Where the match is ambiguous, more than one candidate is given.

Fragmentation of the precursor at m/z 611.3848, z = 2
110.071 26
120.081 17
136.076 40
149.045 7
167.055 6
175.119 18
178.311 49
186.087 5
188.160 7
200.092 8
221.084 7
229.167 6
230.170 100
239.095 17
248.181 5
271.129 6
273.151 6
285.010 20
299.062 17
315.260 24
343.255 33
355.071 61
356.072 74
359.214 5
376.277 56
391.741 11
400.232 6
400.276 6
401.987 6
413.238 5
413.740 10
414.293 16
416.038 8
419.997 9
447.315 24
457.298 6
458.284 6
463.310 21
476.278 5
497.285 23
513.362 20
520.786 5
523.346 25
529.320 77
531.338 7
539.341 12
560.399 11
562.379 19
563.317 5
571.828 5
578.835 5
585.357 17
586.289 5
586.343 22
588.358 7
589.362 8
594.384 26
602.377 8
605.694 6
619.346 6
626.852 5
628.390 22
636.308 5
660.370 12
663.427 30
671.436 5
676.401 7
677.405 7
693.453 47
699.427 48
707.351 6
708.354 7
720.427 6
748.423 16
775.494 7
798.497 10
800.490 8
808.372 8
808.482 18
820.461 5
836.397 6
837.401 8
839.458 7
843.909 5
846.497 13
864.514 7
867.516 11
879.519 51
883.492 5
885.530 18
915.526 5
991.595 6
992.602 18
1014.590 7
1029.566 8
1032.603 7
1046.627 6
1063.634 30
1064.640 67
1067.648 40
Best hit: [+229.1629]-IADVAFK[+229.1629] (firm)
Modifications: a TMT 6/10/11-plex tag on the N-terminus and a TMT 6/10/11-plex tag on K7; Molecular formula: C52[13C]8H98N10[15N]2O14; Intensity explained: 35%; Cleavages seen: 6 of 6; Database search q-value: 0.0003; Precursor neutral mass: 1220.755 Da; Stretches of unproven order: none
Marked peaks:
mz,ion
376.28,y1
523.35,y2
594.38,y3
693.45,y4
808.48,y5
879.52,y6
343.26,b1
414.29,b2
529.32,b3
628.39,b4
699.43,b5
846.50,b6
315.26,a1
671.44,a5
602.38,precursor-H2O++
120.08,imm F
230.17,whole tag

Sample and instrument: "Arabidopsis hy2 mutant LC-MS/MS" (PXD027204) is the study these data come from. Sample species: Arabidopsis thaliana. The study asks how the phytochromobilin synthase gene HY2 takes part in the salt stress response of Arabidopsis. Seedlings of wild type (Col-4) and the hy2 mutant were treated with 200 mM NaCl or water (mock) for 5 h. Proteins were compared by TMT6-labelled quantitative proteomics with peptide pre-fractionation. Experimental condition: strain: Col-4; material: seedlings; genotype: wild type; medium: half-strength Murashige and Skoog, 1% sucrose, agar; fraction: 5. Digest: trypsin. Mass spectrometer Orbitrap Fusion Lumos, fragmentation HCD.